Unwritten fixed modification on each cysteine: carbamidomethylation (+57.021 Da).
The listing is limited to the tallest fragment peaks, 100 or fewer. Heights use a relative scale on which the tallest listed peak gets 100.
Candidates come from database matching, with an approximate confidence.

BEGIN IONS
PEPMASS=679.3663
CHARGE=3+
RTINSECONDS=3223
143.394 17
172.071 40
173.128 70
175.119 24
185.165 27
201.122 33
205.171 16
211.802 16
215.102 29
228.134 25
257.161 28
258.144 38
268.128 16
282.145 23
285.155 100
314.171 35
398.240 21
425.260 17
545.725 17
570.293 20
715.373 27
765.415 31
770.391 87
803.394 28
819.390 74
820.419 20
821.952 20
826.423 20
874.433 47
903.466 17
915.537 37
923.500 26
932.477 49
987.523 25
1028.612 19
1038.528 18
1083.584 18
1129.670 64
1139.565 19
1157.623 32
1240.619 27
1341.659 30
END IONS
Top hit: NGLLVPTTTTDQELQHLR
Reliability: 99%
Modified residues: none
Elemental formula: C87H146N26O30
Monoisotopic mass: 2035.0698 Da
Mass error: +3.6 ppm
Share of listed intensity explained: 35%
Backbone bonds with an ion: 11 of 17
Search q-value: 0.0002
Source protein: Eukaryotic translation initiation factor 6 (TIF6, A0A1L9UAM3)
Stretches of unproven order: N1-G2, P6-T7, Q12-Q15, H16-L17
Fragment annotation:
285.155 → b3
770.391 → y13++
172.071 → b2
1341.659 → y11
257.161 → a3
1240.619 → y10
923.500 → y7
175.119 → y1
398.240 → b4
570.293 → y9++
1139.565 → y9
1038.528 → y8
425.260 → y3
268.128 → b3-NH3
Probably mixed in: SIGLIAHYLDQK [z=2] - b2 201.122, b3 258.144, y7 874.433, y8 987.523, b10 1083.584, y10 1157.623

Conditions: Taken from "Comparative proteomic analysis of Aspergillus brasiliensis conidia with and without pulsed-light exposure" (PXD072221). The sample was obtained from Aspergillus brasiliensis CBS 101740. Experimental condition: strain: CBS 101740; material: conidia; treatment: pulsed light; dose: 1.24 J/cm2. Enzyme used for proteolysis: trypsin. MS used: Q Exactive HF.